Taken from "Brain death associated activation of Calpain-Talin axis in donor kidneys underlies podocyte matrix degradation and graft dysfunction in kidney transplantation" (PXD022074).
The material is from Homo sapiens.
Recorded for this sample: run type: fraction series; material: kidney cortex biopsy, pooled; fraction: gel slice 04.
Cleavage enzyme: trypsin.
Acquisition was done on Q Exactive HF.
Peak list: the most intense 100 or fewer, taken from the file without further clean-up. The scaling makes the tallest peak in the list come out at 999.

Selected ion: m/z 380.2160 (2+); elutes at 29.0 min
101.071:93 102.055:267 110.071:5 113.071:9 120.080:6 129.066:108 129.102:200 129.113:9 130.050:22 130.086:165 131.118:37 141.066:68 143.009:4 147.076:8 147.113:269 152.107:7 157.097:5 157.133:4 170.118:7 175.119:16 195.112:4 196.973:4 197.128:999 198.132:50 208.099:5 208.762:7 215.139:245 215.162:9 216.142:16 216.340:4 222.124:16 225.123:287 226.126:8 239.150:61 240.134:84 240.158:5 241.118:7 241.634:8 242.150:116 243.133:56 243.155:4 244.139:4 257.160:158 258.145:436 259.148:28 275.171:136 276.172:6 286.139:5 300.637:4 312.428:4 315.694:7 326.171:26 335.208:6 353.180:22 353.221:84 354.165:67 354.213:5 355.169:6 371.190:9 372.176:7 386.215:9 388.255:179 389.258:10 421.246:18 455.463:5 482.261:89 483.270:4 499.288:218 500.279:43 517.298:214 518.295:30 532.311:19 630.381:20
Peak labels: 147.11 = y1 +K; 388.26 = y4 +ALG; 517.30 = y5 +E; 630.38 = y6 +L; 315.69 = y6²⁺; 243.13 = b2 +EL; 372.18 = b3 +E; 129.10 = y1-H2O; 130.09 = y1-NH3; 499.29 = y5-H2O; 225.12 = b2-H2O; 354.17 = b3-H2O; 102.06 = a1; 215.14 = a2; 242.15 = internal ALG; 371.19 = internal EALG; 216.14 = a2 M+1; 226.13 = b2-H2O M+1; 243.16 = internal ALG M+1; 244.14 = b2 M+1; 355.17 = b3-H2O M+1; 389.26 = y4 M+1
Call: ELEALGK (prob. 95%)
Chemical formula: C33H58N8O12 | Mass error: +0.0 ppm | Explained intensity: 46% | Backbone bonds with an ion: 4 of 6 | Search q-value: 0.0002 | Protein: THO complex subunit 7 (THOC7, Q6I9Y2) | Protein positions: 138-144 | Precursor neutral mass: 758.417 Da | Order not fixed by the main ion series: A4-G6